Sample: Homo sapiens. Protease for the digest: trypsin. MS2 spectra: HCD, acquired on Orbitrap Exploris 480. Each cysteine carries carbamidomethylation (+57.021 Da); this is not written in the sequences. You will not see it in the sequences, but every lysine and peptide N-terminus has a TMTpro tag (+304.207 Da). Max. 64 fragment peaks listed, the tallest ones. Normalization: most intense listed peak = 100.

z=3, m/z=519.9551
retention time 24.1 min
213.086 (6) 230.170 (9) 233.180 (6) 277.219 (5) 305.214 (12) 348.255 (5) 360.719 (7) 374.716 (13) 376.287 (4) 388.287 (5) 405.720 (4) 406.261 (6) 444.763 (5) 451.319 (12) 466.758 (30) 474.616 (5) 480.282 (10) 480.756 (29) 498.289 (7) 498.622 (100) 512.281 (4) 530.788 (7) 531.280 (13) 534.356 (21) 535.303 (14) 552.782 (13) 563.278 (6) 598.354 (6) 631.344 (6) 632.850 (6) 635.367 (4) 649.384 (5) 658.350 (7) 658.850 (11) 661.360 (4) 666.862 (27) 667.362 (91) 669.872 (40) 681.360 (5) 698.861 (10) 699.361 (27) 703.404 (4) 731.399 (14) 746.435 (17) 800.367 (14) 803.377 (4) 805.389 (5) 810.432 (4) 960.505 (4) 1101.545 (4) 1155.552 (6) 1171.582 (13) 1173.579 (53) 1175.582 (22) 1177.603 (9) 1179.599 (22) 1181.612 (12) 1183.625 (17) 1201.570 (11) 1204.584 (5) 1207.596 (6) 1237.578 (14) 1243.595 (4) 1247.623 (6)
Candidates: {"TEGRPDM(ox)K": 0.90}
Elemental formula: C53[13C]14H114N14[15N]4O21S
Precursor mass error: -2.8 ppm
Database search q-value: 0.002
Source protein: Apolipoprotein M (APOM, O95445)
Neutral mass: 1556.843 Da
Stretches of unproven order: G3-R4, P5-D6
Peak annotations: y1 = 451.319; y2 = 598.354; y4 = 810.432; y4++ = 405.720; y6++ = 512.281; b1 = 406.261; b2 = 535.303; b4++ = 374.716; b6 = 960.505; b6++ = 480.756; y2-CH4SO = 534.356; y3-CH4SO = 649.384; y4-CH4SO = 746.435; y6-CH4SO++ = 480.282; b4-NH3 = 731.399; prec-CH4SO+++ = 498.622; tag ion = 305.214